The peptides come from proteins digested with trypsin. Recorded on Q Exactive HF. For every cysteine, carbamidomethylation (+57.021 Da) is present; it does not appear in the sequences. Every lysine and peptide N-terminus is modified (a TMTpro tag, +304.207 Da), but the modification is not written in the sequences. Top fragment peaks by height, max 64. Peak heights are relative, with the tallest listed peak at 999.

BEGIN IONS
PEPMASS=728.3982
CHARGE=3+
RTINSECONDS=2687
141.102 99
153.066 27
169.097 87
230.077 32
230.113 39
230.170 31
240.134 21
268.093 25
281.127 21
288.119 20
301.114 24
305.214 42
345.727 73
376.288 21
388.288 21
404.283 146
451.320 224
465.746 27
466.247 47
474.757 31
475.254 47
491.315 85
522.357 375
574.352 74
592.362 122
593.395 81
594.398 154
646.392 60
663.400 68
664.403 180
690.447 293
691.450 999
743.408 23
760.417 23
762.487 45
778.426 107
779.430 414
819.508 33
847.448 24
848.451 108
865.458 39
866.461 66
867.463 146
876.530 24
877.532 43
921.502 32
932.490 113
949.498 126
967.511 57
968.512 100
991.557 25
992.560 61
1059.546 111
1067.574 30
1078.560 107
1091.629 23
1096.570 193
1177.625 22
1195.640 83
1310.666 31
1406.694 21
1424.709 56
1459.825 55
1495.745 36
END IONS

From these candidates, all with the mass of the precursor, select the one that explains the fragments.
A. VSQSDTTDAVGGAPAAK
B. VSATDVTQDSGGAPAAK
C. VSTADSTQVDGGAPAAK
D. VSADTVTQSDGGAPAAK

Answer: C

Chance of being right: 0.99
What each peak is: 230.077 = int. DGG, 240.134 = int. APA, 288.119 = int. TAD, 301.114 = int. DGGA, 305.214 = tag ion, 345.727 = y4++, 376.288 = a1, 404.283 = b1, 451.320 = y1, 491.315 = b2, 522.357 = y2, 574.352 = b3-H2O, 592.362 = b3, 593.395 = y3, 663.400 = b4, 690.447 = y4, 760.417 = b5-H2O, 778.426 = b5, 847.448 = b6-H2O, 865.458 = b6